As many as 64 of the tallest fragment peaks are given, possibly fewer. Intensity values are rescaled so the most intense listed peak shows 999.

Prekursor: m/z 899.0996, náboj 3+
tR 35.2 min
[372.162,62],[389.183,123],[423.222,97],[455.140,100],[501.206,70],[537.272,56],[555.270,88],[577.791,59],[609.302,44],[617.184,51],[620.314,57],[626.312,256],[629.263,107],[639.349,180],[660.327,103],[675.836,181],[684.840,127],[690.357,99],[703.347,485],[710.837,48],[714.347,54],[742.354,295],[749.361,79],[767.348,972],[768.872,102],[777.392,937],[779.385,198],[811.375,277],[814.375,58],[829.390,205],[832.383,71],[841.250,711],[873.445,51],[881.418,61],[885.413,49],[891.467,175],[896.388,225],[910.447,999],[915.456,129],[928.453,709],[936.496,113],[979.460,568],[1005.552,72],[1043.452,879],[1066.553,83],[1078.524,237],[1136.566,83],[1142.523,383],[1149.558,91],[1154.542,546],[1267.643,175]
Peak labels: 372.162 = b3 | 501.206 = b4 | 626.312 = int(PEITNA) | 629.263 = b5 | 675.836 = b12-H2O++ | 684.840 = b12++ | 703.347 = y7-CH4SO | 742.354 = b6 | 767.348 = y7 | 768.872 = b14-NH3++ | 777.392 = b14++ | 811.375 = b7-H2O | 829.390 = b7 | 832.383 = y8-CH4SO | 896.388 = y8 | 910.447 = b8-H2O | 928.453 = b8 | 979.460 = y9-CH4SO | 1043.452 = y9 | 1078.524 = y10-CH4SO | 1142.523 = y10 | 1149.558 = y11-CH4SO | 1154.542 = b10 | 1267.643 = b11
Candidate: AYHEQLSVPEITNAVFEPASM[+15.9949]M[+15.9949]AK (99%)
Precursor mass error: +3.7 ppm | Share of listed intensity explained: 75% | Bonds covered: 13 of 23 | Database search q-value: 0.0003 | Precursor neutral mass: 2694.277 Da | Residues whose order the peaks leave open: A1-H3, P9-E10, N13-A14, P18-K24

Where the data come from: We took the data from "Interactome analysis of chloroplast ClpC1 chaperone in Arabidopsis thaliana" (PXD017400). Sample origin: Arabidopsis thaliana. Conditions of this sample: material: rosette leaf, StrepTactin affinity eluate. Proteolysis: trypsin. The instrument in this experiment was Q Exactive.